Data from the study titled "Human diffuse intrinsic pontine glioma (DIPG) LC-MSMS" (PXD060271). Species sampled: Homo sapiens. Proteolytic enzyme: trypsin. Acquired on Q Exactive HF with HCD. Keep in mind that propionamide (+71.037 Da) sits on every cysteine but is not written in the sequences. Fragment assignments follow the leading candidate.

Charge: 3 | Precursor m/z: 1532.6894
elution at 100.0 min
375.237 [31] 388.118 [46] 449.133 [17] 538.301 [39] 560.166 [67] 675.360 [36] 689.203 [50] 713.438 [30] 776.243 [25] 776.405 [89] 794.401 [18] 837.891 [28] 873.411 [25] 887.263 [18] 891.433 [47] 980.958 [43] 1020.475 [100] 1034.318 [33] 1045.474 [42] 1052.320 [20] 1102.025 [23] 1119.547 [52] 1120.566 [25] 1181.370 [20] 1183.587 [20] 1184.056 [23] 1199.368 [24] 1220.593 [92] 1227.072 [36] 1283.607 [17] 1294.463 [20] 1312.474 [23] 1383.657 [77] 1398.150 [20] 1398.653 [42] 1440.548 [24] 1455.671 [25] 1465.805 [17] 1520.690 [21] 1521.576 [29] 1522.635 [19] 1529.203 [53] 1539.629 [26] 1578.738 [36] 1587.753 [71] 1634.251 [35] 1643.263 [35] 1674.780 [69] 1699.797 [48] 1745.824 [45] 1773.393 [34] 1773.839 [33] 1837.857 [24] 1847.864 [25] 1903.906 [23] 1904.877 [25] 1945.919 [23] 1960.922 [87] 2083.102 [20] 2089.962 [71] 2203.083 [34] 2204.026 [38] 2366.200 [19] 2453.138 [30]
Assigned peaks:
375.237: y3
388.118: b3-H2O
449.133: int EM(+15.99)GD
538.301: y4
560.166: b5-H2O
675.360: y5
689.203: b6-H2O
776.243: b7-H2O
776.405: y6
837.891: y14²⁺
873.411: y15²⁺
891.433: y7
980.958: y18²⁺
1020.475: y8
1034.318: b9-H2O
1045.474: y19²⁺
1052.320: b9
1102.025: y20²⁺
1119.547: y9
1220.593: y10
1227.072: y22²⁺
1283.607: y23²⁺
1294.463: b11-H2O
1312.474: b11
1383.657: y11
1398.150: y25²⁺
1398.653: y25²⁺ 13C
1440.548: b12
1455.671: y26²⁺
1520.690: y27-NH3²⁺
1529.203: y27²⁺
1539.629: b13
1578.738: y28²⁺
1587.753: y13
1634.251: y29-NH3²⁺
1674.780: y14
1745.824: y15
1903.906: y17
1960.922: y18
2089.962: y19
2453.138: y22
Best candidate: EEM(+15.99)GDESEEFLQVFDNDISYIEGGTASGFYTVEDTHYVTR
How sure: 90%
Close rivals: nothing close
Mods: oxidation on M3 | Formula: C200H287N47O76S | Monoisotopic mass: 4594.9758 Da | Precursor mass error: +15.3 ppm | Matched intensity: 74% | Protein: Protein flightless-1 homolog (FLII, Q13045) | Location: 581-620 | Species: Homo sapiens | Observed mass: 4595.046 Da | Order not fixed by the main ion series: E1-E9, F10-L11, N16-D17, S19-Y20, G24-T25, G28-F29, V38-R40